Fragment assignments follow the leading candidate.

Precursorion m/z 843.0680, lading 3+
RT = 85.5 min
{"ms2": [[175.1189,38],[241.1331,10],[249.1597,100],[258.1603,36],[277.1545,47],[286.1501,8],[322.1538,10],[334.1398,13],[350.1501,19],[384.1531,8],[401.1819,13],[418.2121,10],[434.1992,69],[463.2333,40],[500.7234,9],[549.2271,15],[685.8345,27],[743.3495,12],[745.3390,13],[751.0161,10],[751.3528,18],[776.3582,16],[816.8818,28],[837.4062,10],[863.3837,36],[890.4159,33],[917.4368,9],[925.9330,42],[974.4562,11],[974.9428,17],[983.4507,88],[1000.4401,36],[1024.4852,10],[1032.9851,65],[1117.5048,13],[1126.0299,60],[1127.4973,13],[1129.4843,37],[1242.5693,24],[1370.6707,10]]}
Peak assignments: 175.1189 (y1) | 434.1992 (y4) | 549.2271 (y5) | 776.3582 (y7) | 863.3837 (y8) | 1000.4401 (y9) | 500.7234 (y9++) | 1129.4843 (y10) | 1242.5693 (y11) | 1370.6707 (y12) | 685.8345 (y12++) | 743.3495 (y13++) | 816.8818 (y14++) | 890.4159 (y15++) | 925.9330 (y16++) | 983.4507 (y17++) | 1032.9851 (y18++) | 1126.0299 (y19++) | 751.0161 (y19+++) | 277.1545 (b2) | 463.2333 (b3) | 974.9428 (y17-NH3++) | 1117.5048 (y19-NH3++) | 1024.4852 (b8-H2O) | 249.1597 (a2) | 322.1538 (YW-CO internal) | 334.1398 (DAF internal) | 350.1501 (YW internal) | 401.1819 (WVD internal) | 751.3528 (y19+++ isotope)
Candidates, best first: {"LYWVDAFFDKIEHSNLDGSDR": "secure"}
Molecular formula: C115H163N29O36
Calculated monoisotopic mass: 2526.1816 Da
Precursor mass error: +0.2 ppm
Explained intensity: 88%
Bonds covered: 16 of 20
Protein: Low-density lipoprotein receptor-related protein 2 (LRP2, F1N6H1)
Position in protein: 885-905
Species: Bos taurus
Order taken from the database: L1-Y2, N15-L16, G18-D20

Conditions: This sample is of Bos taurus origin. Sample details: strain: German Holstein; material: kidney cortex and medulla; medium: total mixed ration, 15% crude protein. The proteins underwent trypsin digestion. Data acquired on Q Exactive HF.